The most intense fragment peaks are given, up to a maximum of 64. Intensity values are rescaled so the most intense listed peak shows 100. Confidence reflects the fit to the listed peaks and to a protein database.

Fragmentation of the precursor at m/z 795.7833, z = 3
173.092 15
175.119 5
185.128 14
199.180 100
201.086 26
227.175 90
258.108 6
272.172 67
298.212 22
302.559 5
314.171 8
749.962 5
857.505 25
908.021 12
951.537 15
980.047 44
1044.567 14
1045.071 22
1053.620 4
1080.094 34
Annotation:
175.119  y1 +R
272.172  y2 +P
857.505  y16^2
908.021  y17^2 +T
951.537  y18^2 +S
980.047  y19^2 +G
1044.567  y20^2 +E
1080.094  y21^2 +A
227.175  b2 +LL
298.212  b3 +A
199.180  a2
173.092  internal-AT
185.128  internal-LA
201.086  internal-AE
258.108  internal-AEG
314.171  internal-LAE
1045.071  y20^2+i
Shortlist:
- LLAEGSTGSATTLIITSLVREPR (prob. 0.90)
Modifications: none; Elemental formula: C103H181N29O35; Precursor mass error: +0.2 ppm; Backbone bonds with an ion: 8 of 22; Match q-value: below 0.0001; Measured neutral mass: 2384.328 Da

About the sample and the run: Source organism: Microbacterium sp. Experimental condition: strain: Viu2A. Cleavage enzyme: trypsin. Data acquired on Q Exactive HF.